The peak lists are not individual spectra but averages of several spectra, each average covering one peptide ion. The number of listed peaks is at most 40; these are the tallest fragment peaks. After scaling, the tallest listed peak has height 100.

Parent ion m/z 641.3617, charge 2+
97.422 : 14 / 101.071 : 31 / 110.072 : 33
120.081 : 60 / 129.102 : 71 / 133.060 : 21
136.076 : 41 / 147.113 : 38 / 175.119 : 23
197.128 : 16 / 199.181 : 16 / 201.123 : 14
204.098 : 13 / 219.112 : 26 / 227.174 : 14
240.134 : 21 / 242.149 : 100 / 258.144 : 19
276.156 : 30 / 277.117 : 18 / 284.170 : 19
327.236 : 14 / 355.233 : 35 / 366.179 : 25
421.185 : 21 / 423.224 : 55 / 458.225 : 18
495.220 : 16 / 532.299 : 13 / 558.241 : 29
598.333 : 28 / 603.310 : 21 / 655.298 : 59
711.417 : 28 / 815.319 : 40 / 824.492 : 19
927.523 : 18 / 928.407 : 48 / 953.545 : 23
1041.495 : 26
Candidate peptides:
- ISQELITNVHK [secure, 99%]
Modifications: none | Calculated monoisotopic mass: 1280.7089 Da | Intensity explained: 29% | Bond coverage: 7 of 10 | Protein: Blue light- and temperature-regulated antirepressor BluF (bluF, P75990) | Taxon: Escherichia coli | Stretches of unproven order: I1-S2, T7-V9
Fragment assignments: y1 (147.113), y2 (284.170), y5 (598.333), y6 (711.417), y7 (824.492), y8 (953.545), b2 (201.123), b4 (458.225), y1-H2O (129.102), y9-H2O++ (532.299), Imm-Q (101.071), Imm-H (110.072)

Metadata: Taxonomy: Escherichia coli. Method used for fragmentation: HCD.